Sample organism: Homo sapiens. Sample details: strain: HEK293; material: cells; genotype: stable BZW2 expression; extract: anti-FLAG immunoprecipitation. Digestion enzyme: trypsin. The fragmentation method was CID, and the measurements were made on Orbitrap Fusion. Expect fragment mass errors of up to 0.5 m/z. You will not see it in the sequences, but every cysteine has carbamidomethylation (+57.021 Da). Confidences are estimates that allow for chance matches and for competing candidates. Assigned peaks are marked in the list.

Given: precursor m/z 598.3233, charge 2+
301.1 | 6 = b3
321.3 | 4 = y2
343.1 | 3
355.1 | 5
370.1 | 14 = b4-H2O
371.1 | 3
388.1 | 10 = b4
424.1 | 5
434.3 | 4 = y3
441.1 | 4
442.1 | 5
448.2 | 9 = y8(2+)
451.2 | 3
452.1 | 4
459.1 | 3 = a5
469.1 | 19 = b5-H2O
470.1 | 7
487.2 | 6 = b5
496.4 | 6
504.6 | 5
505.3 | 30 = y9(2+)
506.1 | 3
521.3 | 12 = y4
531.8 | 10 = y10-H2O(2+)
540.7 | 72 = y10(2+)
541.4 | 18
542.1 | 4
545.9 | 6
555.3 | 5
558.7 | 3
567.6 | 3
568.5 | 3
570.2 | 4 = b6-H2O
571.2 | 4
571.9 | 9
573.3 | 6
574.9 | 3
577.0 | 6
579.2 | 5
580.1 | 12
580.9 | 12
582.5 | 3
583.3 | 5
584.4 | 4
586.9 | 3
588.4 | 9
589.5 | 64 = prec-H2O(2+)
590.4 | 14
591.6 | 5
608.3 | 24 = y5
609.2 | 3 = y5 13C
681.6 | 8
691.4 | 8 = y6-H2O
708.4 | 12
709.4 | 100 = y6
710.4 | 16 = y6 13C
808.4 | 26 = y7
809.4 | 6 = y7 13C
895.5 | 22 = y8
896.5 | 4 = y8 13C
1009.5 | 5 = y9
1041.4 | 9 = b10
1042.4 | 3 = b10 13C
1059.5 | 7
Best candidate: DANSVTSSLR(+10)K(+8) (99%)
Mods: a heavy SILAC label on R10 and a heavy SILAC label on K11
Formula: C35[13C]12H84N10[15N]6O19
Error: -0.2 ppm
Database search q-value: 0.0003
Source protein: eIF5-mimic protein 1 (BZW2, Q9Y6E2)
Location: 199-209
Measured neutral mass: 1194.632 Da
Residues the ladder does not order: none